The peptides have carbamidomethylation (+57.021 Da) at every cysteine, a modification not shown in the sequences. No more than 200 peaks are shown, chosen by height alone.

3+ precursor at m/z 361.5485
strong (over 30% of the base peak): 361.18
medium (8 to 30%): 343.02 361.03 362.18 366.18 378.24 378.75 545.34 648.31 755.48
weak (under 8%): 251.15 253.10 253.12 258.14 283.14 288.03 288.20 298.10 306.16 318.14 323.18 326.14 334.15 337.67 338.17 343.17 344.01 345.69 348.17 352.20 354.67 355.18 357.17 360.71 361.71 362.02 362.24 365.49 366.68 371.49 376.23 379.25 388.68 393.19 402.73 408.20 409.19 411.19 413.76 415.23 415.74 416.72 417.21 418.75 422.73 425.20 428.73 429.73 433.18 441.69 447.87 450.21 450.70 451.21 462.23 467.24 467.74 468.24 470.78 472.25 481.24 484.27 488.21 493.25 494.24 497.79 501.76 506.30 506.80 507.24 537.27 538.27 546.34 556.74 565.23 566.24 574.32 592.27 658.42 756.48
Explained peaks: 288.20: y2 | 545.34: y4 | 658.42: y5 | 755.48: y6 | 378.24: y6++ | 413.76: y7++ | 470.78: y8++ | 506.30: y9++ | 497.79: y9-NH3++ | 283.14: int(NAP) | 378.75: y6++ 13C | 379.25: y6++ 13C2 | 506.80: y9++ 13C | 756.48: y6 13C
Likeliest peptide: AANAPIEKIR [confident, 99%]
Molecular formula: C47H83N15O14; Share of listed intensity explained: 22%; Source protein: Elongation factor G 1 (fusA1, Q1D9P5); Position in protein: 2-11; Taxon: Myxococcus xanthus; Observed mass: 1081.624 Da; Order not fixed by the main ion series: E7-K8, I9-R10

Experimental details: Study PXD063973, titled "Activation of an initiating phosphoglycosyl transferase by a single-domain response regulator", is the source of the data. Organism: Myxococcus xanthus DK 1622. Experimental condition: strain: DK1622 background; material: cells. The digest was prepared with trypsin. Peptides were fragmented with HCD and the spectra were recorded on Orbitrap Exploris 480.